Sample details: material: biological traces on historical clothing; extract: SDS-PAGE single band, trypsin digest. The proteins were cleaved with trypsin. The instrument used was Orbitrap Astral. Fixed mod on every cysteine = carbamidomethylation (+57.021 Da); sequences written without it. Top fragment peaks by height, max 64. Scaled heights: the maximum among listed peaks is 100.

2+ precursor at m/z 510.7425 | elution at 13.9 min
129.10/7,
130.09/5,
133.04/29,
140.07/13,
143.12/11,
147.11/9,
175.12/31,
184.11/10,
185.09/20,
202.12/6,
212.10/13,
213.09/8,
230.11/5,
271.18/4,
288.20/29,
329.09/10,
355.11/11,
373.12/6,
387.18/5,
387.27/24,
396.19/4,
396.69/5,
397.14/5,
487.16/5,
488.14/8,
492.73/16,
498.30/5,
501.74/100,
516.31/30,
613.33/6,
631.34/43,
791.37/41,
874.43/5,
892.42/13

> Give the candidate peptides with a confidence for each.
QTCDEVLR
Certainty: 99%
Alternatives: none found

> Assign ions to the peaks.
175.12,y1
288.20,y2
387.27,y3
516.31,y4
631.34,y5
791.37,y6
396.19,y6++
892.42,y7
230.11,b2
271.18,y2-NH3
498.30,y4-H2O
613.33,y5-H2O
387.18,y6-H2O++
212.10,b2-H2O
213.09,b2-NH3
373.12,b3-NH3
487.16,b4-H2O
488.14,b4-NH3
202.12,a2
501.74,prec-H2O++
133.04,C(cam) immonium